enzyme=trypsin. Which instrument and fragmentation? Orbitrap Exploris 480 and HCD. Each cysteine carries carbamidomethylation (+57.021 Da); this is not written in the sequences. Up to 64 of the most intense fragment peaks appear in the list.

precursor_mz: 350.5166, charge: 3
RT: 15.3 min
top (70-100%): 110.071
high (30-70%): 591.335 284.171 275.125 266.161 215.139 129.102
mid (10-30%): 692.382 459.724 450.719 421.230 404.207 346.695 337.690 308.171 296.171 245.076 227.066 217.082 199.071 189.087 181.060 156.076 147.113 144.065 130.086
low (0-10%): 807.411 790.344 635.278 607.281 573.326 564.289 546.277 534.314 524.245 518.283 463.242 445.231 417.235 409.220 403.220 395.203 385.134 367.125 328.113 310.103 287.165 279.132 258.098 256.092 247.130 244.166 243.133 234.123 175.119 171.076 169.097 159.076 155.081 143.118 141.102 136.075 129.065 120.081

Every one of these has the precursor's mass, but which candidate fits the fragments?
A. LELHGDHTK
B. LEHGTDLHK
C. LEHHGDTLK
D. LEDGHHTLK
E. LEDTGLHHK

Answer: E
Series b and y, matched ions: 5 for A, 5 for B, 5 for C, 7 for D and 11 for E.

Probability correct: 0.99
What each peak is:
ion	m/z
H immonium	110.071
y2	284.171
y1-H2O	129.102
y5	591.335
y2-H2O	266.161
a2	215.139
internal HH	275.125
y1	147.113
y1-NH3	130.086
y3	421.230
internal DT-H2O	199.071
internal DT-CO	189.087
y8-H2O++	459.724
y6++	346.695
internal DT	217.082
y6	692.382
internal ED-H2O	227.066
internal GLH	308.171
y6-H2O++	337.690
y5++	296.171
internal ED	245.076
y7++	404.207
y7-H2O++	395.203
y3-H2O	403.220
internal GLHH	445.231
y4	534.314
internal TGLH	409.220
b2	243.133
y7	807.411
internal HH-CO	247.130
internal TG	159.076